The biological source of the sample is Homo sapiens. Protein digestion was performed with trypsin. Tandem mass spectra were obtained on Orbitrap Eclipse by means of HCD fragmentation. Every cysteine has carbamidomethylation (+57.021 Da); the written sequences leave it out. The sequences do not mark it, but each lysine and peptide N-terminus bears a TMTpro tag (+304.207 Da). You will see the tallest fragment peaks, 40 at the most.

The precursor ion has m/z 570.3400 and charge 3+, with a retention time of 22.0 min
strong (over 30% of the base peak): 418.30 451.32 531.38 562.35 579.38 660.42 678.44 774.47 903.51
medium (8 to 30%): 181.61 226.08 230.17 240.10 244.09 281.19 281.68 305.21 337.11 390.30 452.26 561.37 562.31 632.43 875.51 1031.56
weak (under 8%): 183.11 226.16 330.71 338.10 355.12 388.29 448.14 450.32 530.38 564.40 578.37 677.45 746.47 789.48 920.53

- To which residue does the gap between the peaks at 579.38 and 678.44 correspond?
  The step is 99.06; valine (V) has residue mass 99.07 and matches it.

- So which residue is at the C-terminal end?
  Lysine, written K.

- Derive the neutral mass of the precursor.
  Applying (m/z − 1.00728) × 3 yields 1707.998 Da.

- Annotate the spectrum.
    226.08 int. EN-H2O
  226.16 y1^2
  244.09 int. EN
  281.68 y2-NH3^2
  305.21 cleaved tag
  390.30 a1
  418.30 b1
  451.32 y1
  531.38 b2
  561.37 y2-H2O
  562.35 y2-NH3
  579.38 y2
  632.43 a3
  660.42 b3
  678.44 y3
  746.47 a4
  774.47 b4
  789.48 y4-NH3
  875.51 a5
  903.51 b5
  1031.56 b6

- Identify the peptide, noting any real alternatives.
  LLENEQVQK
Chance of being right: 99%
Close rivals: n/a

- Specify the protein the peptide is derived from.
  GRIP and coiled-coil domain-containing protein 2 (GCC2, Q8IWJ2), residues 744 to 752.

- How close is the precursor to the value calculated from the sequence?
  The theoretical value, m/z 570.3412, yields a relative error of -2.0 ppm.

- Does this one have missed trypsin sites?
  Missed sites: 0.